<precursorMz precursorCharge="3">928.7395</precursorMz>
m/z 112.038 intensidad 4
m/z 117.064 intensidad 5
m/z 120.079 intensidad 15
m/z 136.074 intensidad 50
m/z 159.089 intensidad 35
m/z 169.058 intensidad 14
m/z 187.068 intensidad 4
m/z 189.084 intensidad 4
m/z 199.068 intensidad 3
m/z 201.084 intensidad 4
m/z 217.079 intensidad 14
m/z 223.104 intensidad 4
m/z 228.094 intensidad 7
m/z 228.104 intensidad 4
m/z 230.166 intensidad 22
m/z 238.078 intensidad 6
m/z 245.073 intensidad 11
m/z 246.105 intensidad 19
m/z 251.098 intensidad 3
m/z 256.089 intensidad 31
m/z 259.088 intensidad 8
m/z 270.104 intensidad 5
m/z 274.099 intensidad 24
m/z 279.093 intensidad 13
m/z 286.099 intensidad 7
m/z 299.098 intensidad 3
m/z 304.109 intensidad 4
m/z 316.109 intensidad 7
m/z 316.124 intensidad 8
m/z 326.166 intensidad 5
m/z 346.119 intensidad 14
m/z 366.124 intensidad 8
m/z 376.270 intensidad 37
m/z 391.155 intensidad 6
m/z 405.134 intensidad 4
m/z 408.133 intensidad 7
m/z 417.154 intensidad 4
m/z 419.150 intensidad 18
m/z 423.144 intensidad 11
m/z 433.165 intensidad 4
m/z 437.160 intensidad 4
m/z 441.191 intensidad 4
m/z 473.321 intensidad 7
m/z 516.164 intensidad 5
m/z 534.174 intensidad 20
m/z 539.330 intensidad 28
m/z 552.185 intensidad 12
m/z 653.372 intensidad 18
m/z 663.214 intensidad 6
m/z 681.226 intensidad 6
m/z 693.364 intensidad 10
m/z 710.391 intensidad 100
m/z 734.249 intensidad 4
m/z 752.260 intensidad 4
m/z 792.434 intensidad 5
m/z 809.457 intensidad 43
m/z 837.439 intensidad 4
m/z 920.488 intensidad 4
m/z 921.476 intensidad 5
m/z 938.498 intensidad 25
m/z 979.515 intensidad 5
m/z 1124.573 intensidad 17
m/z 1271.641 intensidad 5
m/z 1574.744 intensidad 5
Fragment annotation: 376.270 = y1+; 539.330 = y2+; 653.372 = y3+; 710.391 = y4+; 809.457 = y5+; 938.498 = y6+; 1124.573 = y7+; 1271.641 = y8+; 1574.744 = y11+; 187.068 = b2+; 274.099 = b3+; 437.160 = b4+; 552.185 = b5+; 681.226 = b6+; 752.260 = b7+; 693.364 = y4-NH3+; 792.434 = y5-NH3+; 920.488 = y6-H2O+; 921.476 = y6-NH3+; 169.058 = b2-H2O+; 256.089 = b3-H2O+; 419.150 = b4-H2O+; 534.174 = b5-H2O+; 663.214 = b6-H2O+; 734.249 = b7-H2O+; 246.105 = a3+; 189.084 = internal SE-CO; 199.068 = internal SE-H2O; 201.084 = internal EA; 217.079 = internal SE; 223.104 = internal SY-CO; 245.073 = internal DE; 251.098 = internal SY; 259.088 = internal EE; 279.093 = internal YD; 286.099 = internal TDS-H2O; 304.109 = internal TDS; 316.109 = internal DEA; 316.124 = internal WE; 346.119 = internal SEE; 366.124 = internal SYD; 408.133 = internal YDE; 417.154 = internal EASE; 423.144 = internal GSYD; 120.079 = immonium F; 136.074 = immonium Y; 159.089 = immonium W; 230.166 = intact tag
Proposed peptide: (+42.01)-SGSYDEASEEITDSFWEVGNYK(+229.16)
How sure: very high, 99%
Other possibilities: none
Chemical formula: C120[13C]4H175N26[15N]O46 | Calculated mass: 2783.2289 Da | Precursor error: -11.6 ppm | Matched intensity: 90% | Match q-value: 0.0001 | Protein match: Protein kinase C and casein kinase substrate in neurons protein 1 (Pacsin1, Q61644) | Residues: 2-23 | Protein's organism: Mus musculus

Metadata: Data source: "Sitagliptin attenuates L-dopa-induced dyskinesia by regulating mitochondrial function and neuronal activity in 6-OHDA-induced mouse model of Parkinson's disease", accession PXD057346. Sample source (organism): Mus musculus. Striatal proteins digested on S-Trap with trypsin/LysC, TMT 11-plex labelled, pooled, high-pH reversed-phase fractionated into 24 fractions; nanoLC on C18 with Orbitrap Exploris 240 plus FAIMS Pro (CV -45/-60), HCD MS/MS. Recorded for this sample: run type: fraction series; material: striatum; mixed conditions: vehicle + L-dopa and sitagliptin + L-dopa; fraction: fraction 01. Enzyme: trypsin. Acquisition: HCD on Orbitrap Exploris 240.